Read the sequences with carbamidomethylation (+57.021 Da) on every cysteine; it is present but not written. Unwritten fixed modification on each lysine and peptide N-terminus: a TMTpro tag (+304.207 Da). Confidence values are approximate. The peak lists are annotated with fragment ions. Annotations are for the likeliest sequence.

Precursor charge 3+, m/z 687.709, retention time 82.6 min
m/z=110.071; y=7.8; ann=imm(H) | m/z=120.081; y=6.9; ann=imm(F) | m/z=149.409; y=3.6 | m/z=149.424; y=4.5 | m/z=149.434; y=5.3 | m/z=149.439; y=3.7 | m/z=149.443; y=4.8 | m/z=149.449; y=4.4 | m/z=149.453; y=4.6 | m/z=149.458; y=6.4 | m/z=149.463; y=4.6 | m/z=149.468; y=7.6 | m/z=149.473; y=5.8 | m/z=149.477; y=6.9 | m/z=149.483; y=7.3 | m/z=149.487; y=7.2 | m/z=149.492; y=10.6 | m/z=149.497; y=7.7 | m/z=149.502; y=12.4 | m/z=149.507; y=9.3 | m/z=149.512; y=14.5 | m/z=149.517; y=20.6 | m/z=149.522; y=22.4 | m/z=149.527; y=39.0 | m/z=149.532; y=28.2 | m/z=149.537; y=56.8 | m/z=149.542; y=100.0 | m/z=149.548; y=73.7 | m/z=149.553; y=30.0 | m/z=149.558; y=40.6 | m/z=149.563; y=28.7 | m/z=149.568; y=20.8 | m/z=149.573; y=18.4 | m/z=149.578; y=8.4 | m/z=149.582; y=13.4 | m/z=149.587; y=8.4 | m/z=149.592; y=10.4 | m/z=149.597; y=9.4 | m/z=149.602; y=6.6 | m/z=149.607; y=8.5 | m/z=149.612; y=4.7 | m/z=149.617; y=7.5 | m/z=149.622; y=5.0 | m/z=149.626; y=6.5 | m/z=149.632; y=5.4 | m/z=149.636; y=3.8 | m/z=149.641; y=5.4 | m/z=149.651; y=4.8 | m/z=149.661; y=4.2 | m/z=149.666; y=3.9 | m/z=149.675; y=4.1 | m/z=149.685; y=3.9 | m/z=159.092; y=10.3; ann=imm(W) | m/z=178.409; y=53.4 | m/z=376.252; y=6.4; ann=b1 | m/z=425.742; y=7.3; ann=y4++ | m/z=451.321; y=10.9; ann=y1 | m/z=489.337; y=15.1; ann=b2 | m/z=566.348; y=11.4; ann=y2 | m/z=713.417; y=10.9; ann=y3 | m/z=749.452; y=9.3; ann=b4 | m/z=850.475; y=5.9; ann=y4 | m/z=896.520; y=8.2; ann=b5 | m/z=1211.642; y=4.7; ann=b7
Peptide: ALPYFWEHFDK
Chance of being right: 90%
Modifications: only the fixed ones
Chemical formula: C89[13C]14H143N17[15N]4O23
Calculated monoisotopic mass: 2060.1017 Da
Explained intensity: 13%
Protein: Elongation factor 1-gamma (EEF1G, P26641)
Taxon: Homo sapiens
Precursor neutral mass: 2060.105 Da
Termini: one end was not made by the enzyme

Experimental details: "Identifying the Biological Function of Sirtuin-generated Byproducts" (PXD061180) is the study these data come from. Organism: Homo sapiens. The sample: strain: HCT116; material: cell lysate; extract: soluble fraction after 48-58 °C heat gradient; multiplexed treatments: water control, O-acetyl-ADP-ribose, ADP-ribose, nicotinamide, NAD, AMP (1 mM each). Digest: trypsin. Acquisition: HCD on Orbitrap Fusion Lumos.